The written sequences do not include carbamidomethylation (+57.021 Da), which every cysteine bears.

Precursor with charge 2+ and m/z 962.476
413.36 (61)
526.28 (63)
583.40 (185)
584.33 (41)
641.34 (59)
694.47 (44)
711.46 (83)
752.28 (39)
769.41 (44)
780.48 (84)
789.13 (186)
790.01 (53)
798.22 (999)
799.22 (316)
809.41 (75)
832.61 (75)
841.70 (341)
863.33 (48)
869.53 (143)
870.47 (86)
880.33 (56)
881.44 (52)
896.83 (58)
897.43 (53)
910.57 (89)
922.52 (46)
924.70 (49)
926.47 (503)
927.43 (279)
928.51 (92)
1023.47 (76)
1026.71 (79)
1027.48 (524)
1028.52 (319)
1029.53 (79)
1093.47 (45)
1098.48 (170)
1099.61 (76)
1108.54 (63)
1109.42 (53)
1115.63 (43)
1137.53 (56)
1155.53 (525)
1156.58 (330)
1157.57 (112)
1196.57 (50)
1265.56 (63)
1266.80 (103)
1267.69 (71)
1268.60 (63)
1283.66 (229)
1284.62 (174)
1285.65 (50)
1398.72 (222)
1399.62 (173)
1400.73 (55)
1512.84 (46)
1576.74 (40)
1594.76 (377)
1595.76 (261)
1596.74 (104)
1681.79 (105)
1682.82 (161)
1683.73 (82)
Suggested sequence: NQSPVDQGATGASQGLLDR[Label:13C(6)15N(4)]
How sure: 99%
Calculated mass: 1922.9322 Da
Explained intensity: 75%
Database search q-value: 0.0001
Source protein: Syndecan-1 (SDC1, P18827)
Taxon: Homo sapiens
Observed mass: 1922.937 Da
Residues the ladder does not order: N1-Q2, P4-D6, A12-S13, G15-L16, L17-R19
Explained peaks:
413.36 (61) "y3"
526.28 (63) "n/a"
583.40 (185) "y5"
584.33 (41) "y5 13C"
641.34 (59) "b6"
694.47 (44) "y6-NH3"
711.46 (83) "y6"
752.28 (39) "b7-NH3"
769.41 (44) "b7"
780.48 (84) "y7-H2O"
789.13 (186) "y16-H2O^2"
790.01 (53) "n/a"
798.22 (999) "y7 or y16^2"
799.22 (316) "n/a"
809.41 (75) "b8-NH3"
832.61 (75) "n/a"
841.70 (341) "y17^2"
863.33 (48) "n/a"
869.53 (143) "y8"
870.47 (86) "y8 13C"
880.33 (56) "b9-NH3"
881.44 (52) "n/a"
896.83 (58) "n/a"
897.43 (53) "b9"
910.57 (89) "n/a"
922.52 (46) "n/a"
924.70 (49) "n/a"
926.47 (503) "y9"
927.43 (279) "y9 13C"
928.51 (92) "n/a"
1023.47 (76) "n/a"
1026.71 (79) "n/a"
1027.48 (524) "y10"
1028.52 (319) "y10 13C"
1029.53 (79) "n/a"
1093.47 (45) "n/a"
1098.48 (170) "y11"
1099.61 (76) "y11 13C"
1108.54 (63) "b12-H2O"
1109.42 (53) "n/a"
1115.63 (43) "n/a"
1137.53 (56) "y12-H2O"
1155.53 (525) "y12"
1156.58 (330) "y12 13C"
1157.57 (112) "n/a"
1196.57 (50) "b13-NH3"
1265.56 (63) "y13-H2O"
1266.80 (103) "n/a"
1267.69 (71) "n/a"
1268.60 (63) "n/a"
1283.66 (229) "y13"
1284.62 (174) "y13 13C"
1285.65 (50) "n/a"
1398.72 (222) "y14 or b15"
1399.62 (173) "n/a"
1400.73 (55) "n/a"
1512.84 (46) "n/a"
1576.74 (40) "y16-H2O"
1594.76 (377) "y16"
1595.76 (261) "y16 13C"
1596.74 (104) "n/a"
1681.79 (105) "y17"
1682.82 (161) "n/a"
1683.73 (82) "n/a"

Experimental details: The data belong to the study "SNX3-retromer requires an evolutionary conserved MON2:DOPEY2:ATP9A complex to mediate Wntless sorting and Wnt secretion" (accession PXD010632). The sample derives from Homo sapiens. Sample conditions: strain: RPE-1; material: cell lysate; extract: GFP nanotrap immunoprecipitation; silac channels: GFP (light), GFP-SNX3 (medium), GFP-SNX12 (heavy). Digestion was done with trypsin. Recorded with CID fragmentation (instrument: LTQ Orbitrap Velos). The fragment scans are low resolution (about ±0.5 m/z).